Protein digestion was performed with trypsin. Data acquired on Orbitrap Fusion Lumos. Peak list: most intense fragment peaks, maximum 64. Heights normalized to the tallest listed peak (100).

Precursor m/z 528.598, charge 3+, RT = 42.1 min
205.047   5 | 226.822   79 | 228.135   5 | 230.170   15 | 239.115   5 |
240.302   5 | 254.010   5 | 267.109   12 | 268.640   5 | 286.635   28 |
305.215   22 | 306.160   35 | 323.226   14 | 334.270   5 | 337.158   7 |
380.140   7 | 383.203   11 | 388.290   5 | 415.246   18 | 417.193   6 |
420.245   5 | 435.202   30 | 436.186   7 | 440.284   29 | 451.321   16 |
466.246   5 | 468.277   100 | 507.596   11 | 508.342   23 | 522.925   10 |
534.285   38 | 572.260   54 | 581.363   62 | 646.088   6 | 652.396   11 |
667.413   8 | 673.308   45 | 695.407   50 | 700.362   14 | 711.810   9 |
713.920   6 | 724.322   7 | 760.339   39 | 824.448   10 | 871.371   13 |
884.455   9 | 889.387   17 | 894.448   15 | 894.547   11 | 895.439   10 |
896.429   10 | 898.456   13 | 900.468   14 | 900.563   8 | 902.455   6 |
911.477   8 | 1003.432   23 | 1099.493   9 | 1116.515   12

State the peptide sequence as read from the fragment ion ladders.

The precursor ion (m/z 528.598, charge 3+) has a neutral mass of 1582.772 Da.

Beginning at water plus a proton (19.018), read the y ions from the C-terminus:
y2 306.160: +287.142 = a gap that may be M + R, or T + W (this step gives no order)
y3 435.202: +129.042 = E
y4 572.260: +137.058 = H
y5 673.308: +101.048 = T
y6 760.339: +87.031 = S
y7 889.387: +129.048 = E
y8 1003.432: +114.045 = N
y9 1116.515: +113.083 = L/I
Delta (MH+ - last y): 467.26 = Y with the terminal +304.21

b series, N-terminal end first, starting from the mass of a proton (1.007):
b1 468.277: +467.270 = Y with the terminal +304.21
b2 581.363: +113.086 = L/I
b3 695.407: +114.044 = N
b4 824.448: +129.041 = E
b5 911.477: +87.029 = S

Result: (+304.21)-YLNESTHE[gap 287.142], incomplete where a mass is shown. L stands for leucine or isoleucine, which have the same mass.

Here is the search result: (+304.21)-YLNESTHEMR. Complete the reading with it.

MR weighs 287.142, for the gap of 287.142.
Calculated mass 1582.773 Da; observed 1582.772 Da.

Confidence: 99%
Marked peaks: b1 = 468.277; b2 = 581.363; y4 = 572.260; b3 = 695.407; y5 = 673.308; y6 = 760.339; y2 = 306.160; y3 = 435.202; a1 = 440.284; y4(2+) = 286.635; y8 = 1003.432; intact tag = 305.215; y7 = 889.387; b5-NH3 = 894.448; y7-H2O = 871.371; y9 = 1116.515; internal HE = 267.109; parent-NH3(3+) = 522.925; b4 = 824.448; y9-NH3 = 1099.493; a3 = 667.413; b5 = 911.477; y5(2+) = 337.158; y7-H2O(2+) = 436.186; y3-H2O = 417.193; internal LN = 228.135; internal TH = 239.115